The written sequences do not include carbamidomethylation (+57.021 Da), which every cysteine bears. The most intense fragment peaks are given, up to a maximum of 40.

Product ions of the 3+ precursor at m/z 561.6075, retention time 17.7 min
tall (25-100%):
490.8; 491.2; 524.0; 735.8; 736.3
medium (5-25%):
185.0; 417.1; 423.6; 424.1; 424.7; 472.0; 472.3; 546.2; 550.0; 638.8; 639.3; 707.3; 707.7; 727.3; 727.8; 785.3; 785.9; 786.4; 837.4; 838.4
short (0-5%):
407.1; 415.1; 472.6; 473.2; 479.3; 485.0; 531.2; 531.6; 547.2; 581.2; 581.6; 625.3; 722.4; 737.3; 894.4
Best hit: IVGHDVTN(deam)GNEEGGRK [strong, 95%]
PTMs: deamidation on N8 | Error: -0.8 ppm | Bonds covered: 11 of 15 | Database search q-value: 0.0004 | Order not shown by the fragments: N10-E11, G13-K16
Peak assignments:
| m/z | ion |
|---|---|
| 185.0 | a2 |
| 407.1 | b4 |
| 417.1 | y4 |
| 423.6 | y8^2 |
| 490.8 | y14^3 |
| 524.0 | y15^3 |
| 531.6 | y10^2 |
| 546.2 | y5 |
| 547.2 | y5 M+1 |
| 581.2 | y11^2 |
| 638.8 | y12^2 |
| 707.3 | y13^2 |
| 722.4 | b7 |
| 727.3 | y14-NH3^2 or y14-H2O^2 |
| 735.8 | y14^2 |
| 785.3 | y15^2 |
| 837.4 | b8 |
| 838.4 | b8 M+1 |
| 894.4 | b9 |

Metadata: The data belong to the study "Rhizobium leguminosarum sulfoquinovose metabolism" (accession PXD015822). Species: Rhizobium cf. leguminosarum. Conditions of this sample: material: whole cell lysate; treatment: sulfoquinovose. Enzyme used for proteolysis: trypsin. Spectra from LTQ Orbitrap Elite, fragmentation method CID. Expect fragment mass errors of up to 0.5 m/z.